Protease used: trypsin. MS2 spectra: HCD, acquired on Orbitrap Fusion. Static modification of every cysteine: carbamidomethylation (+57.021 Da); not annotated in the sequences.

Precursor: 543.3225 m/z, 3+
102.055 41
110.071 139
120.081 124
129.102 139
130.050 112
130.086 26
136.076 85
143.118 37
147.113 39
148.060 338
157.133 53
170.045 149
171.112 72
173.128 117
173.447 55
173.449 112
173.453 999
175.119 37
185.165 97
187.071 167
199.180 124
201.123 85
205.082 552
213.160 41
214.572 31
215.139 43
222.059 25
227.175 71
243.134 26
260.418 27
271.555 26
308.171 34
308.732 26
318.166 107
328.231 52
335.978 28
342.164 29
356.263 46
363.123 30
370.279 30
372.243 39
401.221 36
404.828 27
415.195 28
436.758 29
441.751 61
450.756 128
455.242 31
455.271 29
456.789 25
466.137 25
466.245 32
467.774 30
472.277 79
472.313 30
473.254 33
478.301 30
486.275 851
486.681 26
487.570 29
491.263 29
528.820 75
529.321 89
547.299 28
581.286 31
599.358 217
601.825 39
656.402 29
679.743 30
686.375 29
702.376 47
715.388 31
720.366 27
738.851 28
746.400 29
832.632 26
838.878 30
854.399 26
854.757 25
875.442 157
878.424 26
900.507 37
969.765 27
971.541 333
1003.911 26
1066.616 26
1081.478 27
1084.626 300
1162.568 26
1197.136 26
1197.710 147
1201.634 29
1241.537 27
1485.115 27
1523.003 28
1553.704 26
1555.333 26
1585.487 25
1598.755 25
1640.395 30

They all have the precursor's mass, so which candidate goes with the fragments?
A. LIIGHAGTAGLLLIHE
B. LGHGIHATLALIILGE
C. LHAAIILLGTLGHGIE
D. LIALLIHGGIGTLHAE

Candidate B. Count of matched b and y ions: 2 for A, 13 for B, 2 for C and 2 for D.

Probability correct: 0.99
Assignments:
148.060: y1
205.082: y2
318.166: y3
171.112: b2
308.171: b3
686.375: b7
900.507: b9
450.756: b9(2+)
971.541: b10
486.275: b10(2+)
1084.626: b11
1197.710: b12
599.358: b12(2+)
130.050: y1-H2O
187.071: y2-H2O
441.751: b9-H2O(2+)
1066.616: b11-H2O
143.118: a2
199.180: internal LI-CO
215.139: internal TL
227.175: internal LI
102.055: E immonium
110.071: H immonium